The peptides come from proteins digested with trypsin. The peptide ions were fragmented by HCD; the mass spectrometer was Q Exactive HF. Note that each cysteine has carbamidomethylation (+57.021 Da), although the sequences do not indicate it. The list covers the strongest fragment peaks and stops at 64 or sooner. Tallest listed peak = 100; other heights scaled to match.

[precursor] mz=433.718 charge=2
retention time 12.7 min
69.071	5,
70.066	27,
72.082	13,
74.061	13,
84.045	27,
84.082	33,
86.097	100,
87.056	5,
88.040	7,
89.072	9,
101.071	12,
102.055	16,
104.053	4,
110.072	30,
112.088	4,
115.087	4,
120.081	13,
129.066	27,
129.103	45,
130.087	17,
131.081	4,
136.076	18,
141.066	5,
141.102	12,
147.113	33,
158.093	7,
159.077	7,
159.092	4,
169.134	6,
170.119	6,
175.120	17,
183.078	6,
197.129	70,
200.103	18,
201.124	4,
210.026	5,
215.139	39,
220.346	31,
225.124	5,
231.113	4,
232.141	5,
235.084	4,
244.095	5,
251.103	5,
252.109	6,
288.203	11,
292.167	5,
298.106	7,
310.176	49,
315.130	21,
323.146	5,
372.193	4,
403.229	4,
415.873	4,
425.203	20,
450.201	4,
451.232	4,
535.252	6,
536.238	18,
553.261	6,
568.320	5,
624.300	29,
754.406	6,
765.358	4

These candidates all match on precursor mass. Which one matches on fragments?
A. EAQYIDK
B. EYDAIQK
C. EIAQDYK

Option C, EIAQDYK. Matched ions (b and y): 1 for A, 1 for B and 5 for C.

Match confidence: 99%
Annotated peaks: 84.045 = imm E-H2O, 84.082 = imm K-NH3, 86.097 = imm L/I, 88.040 = imm D, 101.071 = imm Q, 102.055 = a1, 129.103 = y1-H2O, 130.087 = y1-NH3, 136.076 = imm Y, 147.113 = y1, 215.139 = a2, 225.124 = b2-H2O, 292.167 = y2-H2O, 310.176 = y2, 315.130 = int(AQD), 425.203 = y3, 535.252 = y4-H2O, 536.238 = y4-NH3, 553.261 = y4, 624.300 = y5